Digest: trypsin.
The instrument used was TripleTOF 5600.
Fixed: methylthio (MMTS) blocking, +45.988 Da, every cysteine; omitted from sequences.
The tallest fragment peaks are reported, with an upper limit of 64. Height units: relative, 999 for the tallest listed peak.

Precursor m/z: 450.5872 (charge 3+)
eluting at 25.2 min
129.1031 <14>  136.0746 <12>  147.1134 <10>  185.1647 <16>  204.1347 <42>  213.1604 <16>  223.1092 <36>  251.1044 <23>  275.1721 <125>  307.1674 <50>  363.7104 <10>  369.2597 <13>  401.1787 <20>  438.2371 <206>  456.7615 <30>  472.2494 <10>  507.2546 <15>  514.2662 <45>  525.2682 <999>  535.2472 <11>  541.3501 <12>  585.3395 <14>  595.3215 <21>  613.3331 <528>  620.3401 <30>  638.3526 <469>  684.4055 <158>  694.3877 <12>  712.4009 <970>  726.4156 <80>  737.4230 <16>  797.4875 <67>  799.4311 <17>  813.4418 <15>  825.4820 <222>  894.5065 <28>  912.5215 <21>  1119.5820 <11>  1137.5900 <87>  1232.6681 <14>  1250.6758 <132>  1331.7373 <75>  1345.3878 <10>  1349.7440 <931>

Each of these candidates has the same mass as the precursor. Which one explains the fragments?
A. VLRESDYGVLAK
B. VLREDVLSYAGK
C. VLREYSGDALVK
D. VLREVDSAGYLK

Option B.

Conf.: 99%
Labelled peaks: 129.1031 y1-H2O | 136.0746 imm Y | 147.1134 y1 | 185.1647 a2 | 204.1347 y2 | 213.1604 b2 | 223.1092 int. SY-CO | 251.1044 int. SY | 275.1721 y3 | 307.1674 b5^2+ | 369.2597 b3 | 401.1787 int. RED | 438.2371 y4 | 456.7615 b8^2+ | 507.2546 y5-H2O | 514.2662 int. LRED | 525.2682 y5 | 585.3395 a5 | 595.3215 b5-H2O | 613.3331 b5 | 620.3401 y6-H2O | 638.3526 y6 | 684.4055 a6 | 694.3877 b6-H2O | 712.4009 b6 | 737.4230 y7 | 797.4875 a7 | 825.4820 b7 | 894.5065 b8-H2O | 912.5215 b8 | 1119.5820 y10-H2O | 1137.5900 y10 | 1232.6681 y11-H2O | 1250.6758 y11 | 1349.7440 prec